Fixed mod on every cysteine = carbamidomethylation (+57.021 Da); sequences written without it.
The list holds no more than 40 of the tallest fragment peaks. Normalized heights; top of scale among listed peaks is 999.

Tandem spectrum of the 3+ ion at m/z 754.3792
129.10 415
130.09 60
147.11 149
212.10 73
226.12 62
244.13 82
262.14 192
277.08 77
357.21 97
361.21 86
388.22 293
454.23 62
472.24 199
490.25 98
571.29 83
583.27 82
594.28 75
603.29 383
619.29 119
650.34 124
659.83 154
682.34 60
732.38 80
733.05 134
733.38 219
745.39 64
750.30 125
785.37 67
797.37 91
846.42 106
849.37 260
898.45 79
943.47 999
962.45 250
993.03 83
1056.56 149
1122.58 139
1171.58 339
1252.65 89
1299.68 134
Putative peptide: M[+15.9949]EDKTEVIKDLPNIEEVDK [near certain]
PTMs: oxidation on M1; Mass error: +0.6 ppm; Bond coverage: 14 of 18; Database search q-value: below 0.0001
Annotated peaks: 129.10 y1-H2O | 130.09 y1-NH3 | 147.11 y1 | 212.10 PN internal | 244.13 y2-H2O | 262.14 y2 | 277.08 b2 | 357.21 IKD internal | 361.21 y3 | 454.23 PNIE internal | 472.24 y8++ | 490.25 y4 | 583.27 PNIEE internal | 594.28 b10-H2O++ | 603.29 b10++ | 619.29 y5 | 650.34 y11++ | 659.83 b11++ | 682.34 PNIEEV internal | 732.38 y6 | 733.05 prec-CH4SO+++ | 733.38 prec-CH4SO+++ isotope | 750.30 b6 | 785.37 b7-CH4SO | 846.42 y7 | 849.37 b7 | 898.45 b8-CH4SO | 943.47 y8 | 962.45 b8 | 993.03 y17++ | 1056.56 y9 | 1171.58 y10 | 1299.68 y11

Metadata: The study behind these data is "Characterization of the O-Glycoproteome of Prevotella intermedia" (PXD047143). The sample was obtained from Prevotella intermedia ATCC 25611 = DSM 20706. Sample conditions: strain: ATCC 25611. Digested with trypsin. For these measurements the instrument was Orbitrap Fusion Lumos.